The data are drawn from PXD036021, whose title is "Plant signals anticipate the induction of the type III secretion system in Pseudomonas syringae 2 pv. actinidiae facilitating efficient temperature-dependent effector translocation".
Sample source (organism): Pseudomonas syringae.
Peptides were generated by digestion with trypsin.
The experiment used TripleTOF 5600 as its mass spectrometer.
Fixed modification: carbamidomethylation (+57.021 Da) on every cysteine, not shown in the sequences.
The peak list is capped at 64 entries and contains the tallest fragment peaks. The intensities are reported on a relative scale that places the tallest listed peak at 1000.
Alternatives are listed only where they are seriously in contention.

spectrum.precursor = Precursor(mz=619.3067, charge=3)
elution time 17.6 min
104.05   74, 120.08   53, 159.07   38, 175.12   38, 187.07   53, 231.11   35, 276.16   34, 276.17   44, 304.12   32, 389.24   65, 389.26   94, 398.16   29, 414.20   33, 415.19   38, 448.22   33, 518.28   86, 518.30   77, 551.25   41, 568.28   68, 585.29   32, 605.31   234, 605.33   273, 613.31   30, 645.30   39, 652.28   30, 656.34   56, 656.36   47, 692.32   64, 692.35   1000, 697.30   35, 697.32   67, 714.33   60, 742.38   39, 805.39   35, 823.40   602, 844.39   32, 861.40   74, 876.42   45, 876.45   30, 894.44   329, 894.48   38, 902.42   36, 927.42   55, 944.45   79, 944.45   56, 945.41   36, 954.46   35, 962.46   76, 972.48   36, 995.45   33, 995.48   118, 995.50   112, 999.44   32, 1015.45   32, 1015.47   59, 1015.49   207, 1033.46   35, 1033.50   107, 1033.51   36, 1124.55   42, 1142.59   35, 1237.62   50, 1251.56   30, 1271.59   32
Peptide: DALNKEFSQMSSELTR 99%
Mods: none; Molecular formula: C77H126N22O29S; Monoisotopic mass: 1854.8782 Da; Error: +10.8 ppm; Intensity explained: 50%; Bond coverage: 9 of 15; Precursor neutral mass: 1854.898 Da
Peak annotations:
175.12 y(1) +R
276.17 y(2) +T
389.24 y(3) +L
518.30 y(4) +E
605.33 y(5) +S
692.35 y(6) +S
823.40 y(7) +M
187.07 b(2) +DA
414.20 b(4) +LN
1033.50 b(9)
1251.56 b(11) +MS
805.39 y(7)-H2O
1015.49 b(9)-H2O
159.07 a(2)
613.31 precursor-H2O(3+)
104.05 imm(M)
120.08 imm(F)